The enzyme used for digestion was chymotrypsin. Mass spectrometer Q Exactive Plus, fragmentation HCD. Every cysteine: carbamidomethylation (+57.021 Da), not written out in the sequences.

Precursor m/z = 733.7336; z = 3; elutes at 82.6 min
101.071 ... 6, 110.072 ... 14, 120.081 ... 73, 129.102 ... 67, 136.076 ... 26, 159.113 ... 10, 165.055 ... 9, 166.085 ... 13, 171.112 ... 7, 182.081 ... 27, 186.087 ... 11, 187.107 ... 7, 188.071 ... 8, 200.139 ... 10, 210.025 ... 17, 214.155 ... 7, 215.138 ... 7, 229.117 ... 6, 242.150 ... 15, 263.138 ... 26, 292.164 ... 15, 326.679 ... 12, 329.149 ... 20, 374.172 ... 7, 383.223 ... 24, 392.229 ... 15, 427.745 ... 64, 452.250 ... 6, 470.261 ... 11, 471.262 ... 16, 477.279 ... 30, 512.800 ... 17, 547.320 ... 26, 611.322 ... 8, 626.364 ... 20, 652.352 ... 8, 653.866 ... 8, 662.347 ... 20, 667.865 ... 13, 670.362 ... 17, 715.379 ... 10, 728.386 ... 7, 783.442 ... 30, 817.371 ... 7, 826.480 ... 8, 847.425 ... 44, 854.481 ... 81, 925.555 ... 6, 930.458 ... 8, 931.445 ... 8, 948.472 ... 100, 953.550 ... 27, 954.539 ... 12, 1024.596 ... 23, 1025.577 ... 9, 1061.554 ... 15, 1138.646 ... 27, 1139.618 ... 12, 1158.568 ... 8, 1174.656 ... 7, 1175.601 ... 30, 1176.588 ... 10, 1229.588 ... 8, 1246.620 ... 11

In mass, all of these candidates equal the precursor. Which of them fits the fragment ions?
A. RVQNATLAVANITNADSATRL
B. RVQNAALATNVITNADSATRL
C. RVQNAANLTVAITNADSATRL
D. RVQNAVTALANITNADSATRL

Candidate A: RVQNATLAVANITNADSATRL.

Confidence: almost certain, 99%
What each peak is:
m/z 101.071: Imm-Q
m/z 120.081: b2-NH3²⁺
m/z 171.112: int AV
m/z 186.087: int NA
m/z 215.138: int TL
m/z 242.150: int AVA
m/z 326.679: b6-H2O²⁺
m/z 383.223: b7-H2O²⁺
m/z 392.229: b7²⁺
m/z 427.745: b8²⁺
m/z 477.279: b9²⁺
m/z 512.800: b10²⁺
m/z 547.320: y5
m/z 626.364: b12²⁺
m/z 652.352: b6-H2O
m/z 662.347: y6
m/z 670.362: b6
m/z 715.379: y7-H2O
m/z 783.442: b7
m/z 847.425: y8
m/z 854.481: b8
m/z 925.555: a9
m/z 930.458: y9-H2O
m/z 931.445: y9-NH3
m/z 948.472: y9
m/z 953.550: b9
m/z 1024.596: b10
m/z 1061.554: y10
m/z 1138.646: b11
m/z 1158.568: y11-NH3
m/z 1175.601: y11
m/z 1246.620: y12